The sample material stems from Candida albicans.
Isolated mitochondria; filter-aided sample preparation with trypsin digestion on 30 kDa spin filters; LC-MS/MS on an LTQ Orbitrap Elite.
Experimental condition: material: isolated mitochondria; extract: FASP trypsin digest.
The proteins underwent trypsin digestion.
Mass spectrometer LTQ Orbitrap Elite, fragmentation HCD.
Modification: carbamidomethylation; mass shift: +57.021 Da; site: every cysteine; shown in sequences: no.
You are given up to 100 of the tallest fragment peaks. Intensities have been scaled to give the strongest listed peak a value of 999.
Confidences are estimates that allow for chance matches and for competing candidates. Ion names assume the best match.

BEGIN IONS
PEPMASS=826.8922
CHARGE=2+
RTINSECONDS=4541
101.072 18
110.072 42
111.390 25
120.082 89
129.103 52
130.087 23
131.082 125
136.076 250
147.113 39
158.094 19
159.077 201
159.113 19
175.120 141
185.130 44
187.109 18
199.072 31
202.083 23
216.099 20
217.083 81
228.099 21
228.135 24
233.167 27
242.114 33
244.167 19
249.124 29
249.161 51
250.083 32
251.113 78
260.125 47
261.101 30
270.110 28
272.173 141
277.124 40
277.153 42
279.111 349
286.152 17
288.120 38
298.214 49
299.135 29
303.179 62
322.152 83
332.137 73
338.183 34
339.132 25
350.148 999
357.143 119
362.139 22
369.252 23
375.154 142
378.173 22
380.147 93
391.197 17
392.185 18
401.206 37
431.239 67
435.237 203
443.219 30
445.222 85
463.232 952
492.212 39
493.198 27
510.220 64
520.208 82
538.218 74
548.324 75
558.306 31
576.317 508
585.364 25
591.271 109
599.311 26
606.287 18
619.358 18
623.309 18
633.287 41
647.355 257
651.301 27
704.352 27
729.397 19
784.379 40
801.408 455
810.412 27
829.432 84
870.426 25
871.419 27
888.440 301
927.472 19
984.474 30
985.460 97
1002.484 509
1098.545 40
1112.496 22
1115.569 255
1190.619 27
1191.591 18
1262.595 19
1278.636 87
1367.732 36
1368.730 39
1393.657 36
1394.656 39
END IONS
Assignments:
- y1, 175.120
- y2, 303.179
- y3, 431.239
- y4, 591.271
- y5, 704.352
- y6, 801.408
- y7, 888.440
- y8, 1002.484
- y9, 1115.569
- y10, 1278.636
- y11, 1393.657
- b2, 159.077
- b3, 260.125
- b4, 375.154
- b5, 538.218
- b6, 651.301
- y1-NH3, 158.094
- y2-NH3, 286.152
- y6-NH3, 784.379
- y7-H2O, 870.426
- y7-NH3, 871.419
- y8-H2O, 984.474
- y8-NH3, 985.460
- y9-NH3, 1098.545
- b3-H2O, 242.114
- b4-H2O, 357.143
- b5-H2O, 520.208
- b6-H2O, 633.287
- a2, 131.082
- a5, 510.220
- a6, 623.309
- internal-ATD-H2O, 270.110
- internal-ATD, 288.120
- internal-NSP, 299.135
- internal-TDY-H2O, 362.139
- internal-TDY, 380.147
- internal-YLN, 391.197
- internal-DYL, 392.185
- imm. Q, 101.072
- imm. Y, 136.076
- y11 M+1, 1394.656
Plausible peptides:
1. SATDYLNSPLCQQR: 0.99
Precursor error: +4.5 ppm | Bonds covered: 12 of 13 | Protein match: 1,3-beta-glucan synthase (GSC1, A0A1D8PCT0) | Location: 333-346 | Organism: Candida albicans | Neutral mass: 1651.770 Da | Stretches of unproven order: S1-A2